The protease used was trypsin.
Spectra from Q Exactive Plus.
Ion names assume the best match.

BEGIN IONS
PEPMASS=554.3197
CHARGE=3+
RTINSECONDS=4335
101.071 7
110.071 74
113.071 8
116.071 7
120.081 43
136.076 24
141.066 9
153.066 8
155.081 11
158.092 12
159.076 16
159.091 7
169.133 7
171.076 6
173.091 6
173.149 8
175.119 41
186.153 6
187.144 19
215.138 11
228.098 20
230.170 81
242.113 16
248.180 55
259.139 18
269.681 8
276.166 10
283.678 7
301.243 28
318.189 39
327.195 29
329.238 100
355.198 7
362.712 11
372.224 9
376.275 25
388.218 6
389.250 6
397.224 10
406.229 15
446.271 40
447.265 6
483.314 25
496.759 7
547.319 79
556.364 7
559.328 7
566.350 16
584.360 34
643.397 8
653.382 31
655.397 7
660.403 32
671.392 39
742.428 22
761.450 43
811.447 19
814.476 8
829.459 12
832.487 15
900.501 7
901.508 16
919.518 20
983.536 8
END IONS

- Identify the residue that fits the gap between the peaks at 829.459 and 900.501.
  Gap 71.042: alanine (A), residue mass 71.037.

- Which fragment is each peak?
  y1 (175.119), y2 (276.166), y3 (389.250), y4 (446.271), y5 (547.319), y6 (660.403), y7 (761.450), y8 (832.487), y9 (919.518), b1 (329.238), b3 (483.314), b4 (584.360), b5 (671.392), b6 (742.428), b7 (829.459), b8 (900.501), y1-NH3 (158.092), y2-NH3 (259.139), y3-NH3 (372.224), y8-H2O (814.476), y9-H2O (901.508), b4-H2O (566.350), b5-H2O (653.382), b7-H2O (811.447), b9-H2O (983.536), a1 (301.243), a4 (556.364), a5 (643.397), internal-GT-H2O (141.066), internal-PG (155.081), internal-GT (159.076), internal-AT (173.091), internal-TL-CO (187.144), internal-TL (215.138), intact tag (230.170)

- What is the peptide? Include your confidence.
  [TMT6plex]-VPGTSASATLTGLTR
Chance of being right: 0.99

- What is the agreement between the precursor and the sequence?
  The deviation from the calculated m/z of 554.3192 is +0.9 ppm.